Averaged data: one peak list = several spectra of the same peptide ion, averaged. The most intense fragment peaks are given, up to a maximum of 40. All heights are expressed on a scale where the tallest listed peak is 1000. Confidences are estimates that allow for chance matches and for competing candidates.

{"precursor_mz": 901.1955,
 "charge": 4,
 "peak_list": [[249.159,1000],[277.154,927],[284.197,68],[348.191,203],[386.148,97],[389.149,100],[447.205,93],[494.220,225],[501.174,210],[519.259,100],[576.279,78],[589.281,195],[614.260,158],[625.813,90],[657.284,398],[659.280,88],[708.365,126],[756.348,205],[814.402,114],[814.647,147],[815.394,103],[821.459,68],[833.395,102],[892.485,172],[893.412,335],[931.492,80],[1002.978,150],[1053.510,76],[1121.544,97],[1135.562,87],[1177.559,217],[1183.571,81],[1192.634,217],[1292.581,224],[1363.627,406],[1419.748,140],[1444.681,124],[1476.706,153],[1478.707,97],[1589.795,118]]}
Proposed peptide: IYAPQC[Carbamidomethyl]DLIVTSHVSAGAELIADGNIHVYGMMR, highly likely
Mods: carbamidomethylation on C6 | Calculated mass: 3600.7527 Da | Matched intensity: 74% | Source protein: Septum site-determining protein MinC (minC, P18196) | Location: 138-170 | Stretches of unproven order: I1-Y2, P4-V14, S15-E19, G24-I26, G30-R33
Assignments:
* 249.159 = a2
* 277.154 = b2
* 1363.627 = y12
* 657.284 = y5
* 893.412 = y7
* 494.220 = y4
* 1292.581 = y11
* 1177.559 = y10
* 501.174 = internal PQC[Carbamidomethyl]D
* 756.348 = y6
* 348.191 = b3
* 589.281 = y10++
* 614.260 = internal PQC[Carbamidomethyl]DL
* 1476.706 = y13
* 1002.978 = y19++
* 814.647 = y30++++ M+1
* 1589.795 = y14
* 814.402 = y30++++
* 389.149 = internal C[Carbamidomethyl]DL
* 386.148 = internal PQC[Carbamidomethyl]
* 447.205 = y7++

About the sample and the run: The origin of the sample is Escherichia coli. Peptide fragmentation: HCD.